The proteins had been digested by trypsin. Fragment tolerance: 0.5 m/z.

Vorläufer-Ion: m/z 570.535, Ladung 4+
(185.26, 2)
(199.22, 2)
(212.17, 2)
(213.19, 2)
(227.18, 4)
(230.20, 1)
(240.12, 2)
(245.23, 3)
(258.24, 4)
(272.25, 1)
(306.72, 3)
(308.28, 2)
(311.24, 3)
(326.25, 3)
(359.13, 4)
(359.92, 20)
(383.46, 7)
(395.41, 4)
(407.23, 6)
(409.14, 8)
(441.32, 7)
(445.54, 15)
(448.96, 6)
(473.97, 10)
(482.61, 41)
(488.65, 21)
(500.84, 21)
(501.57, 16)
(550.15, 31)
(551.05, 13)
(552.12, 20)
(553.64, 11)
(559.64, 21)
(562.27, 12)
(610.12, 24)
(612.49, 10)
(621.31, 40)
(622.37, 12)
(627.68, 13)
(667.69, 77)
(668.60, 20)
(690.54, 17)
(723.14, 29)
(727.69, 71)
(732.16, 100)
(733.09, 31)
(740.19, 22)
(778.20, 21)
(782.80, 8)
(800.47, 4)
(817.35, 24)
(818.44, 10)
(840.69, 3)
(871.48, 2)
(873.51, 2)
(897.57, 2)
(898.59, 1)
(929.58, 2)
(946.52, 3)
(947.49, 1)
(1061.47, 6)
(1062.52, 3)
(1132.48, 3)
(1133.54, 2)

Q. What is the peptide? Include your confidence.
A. NPMDYPVEDAFC(cam)KPQLVKK (confidence 99%)

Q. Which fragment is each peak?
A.
- 258.24: y2-NH3
- 308.28: y5++
- 326.25: b3-NH3
- 359.92: b6++
- 383.46: y9+++
- 407.23: y10+++
- 445.54: y11+++
- 473.97: b8++
- 488.65: y12+++
- 500.84: y8++
- 553.64: y14+++
- 610.12: y10++
- 621.31: b5
- 622.37: b5 13C
- 667.69: y11++
- 732.16: y12++
- 800.47: b7-NH3
- 817.35: b7
- 818.44: b7 13C
- 840.69: y7
- 946.52: b8
- 947.49: b8 13C
- 1061.47: b9
- 1062.52: b9 13C
- 1132.48: b10
- 1133.54: b10 13C

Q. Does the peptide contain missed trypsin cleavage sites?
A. The enzyme failed to cut after K18, giving a count of 1.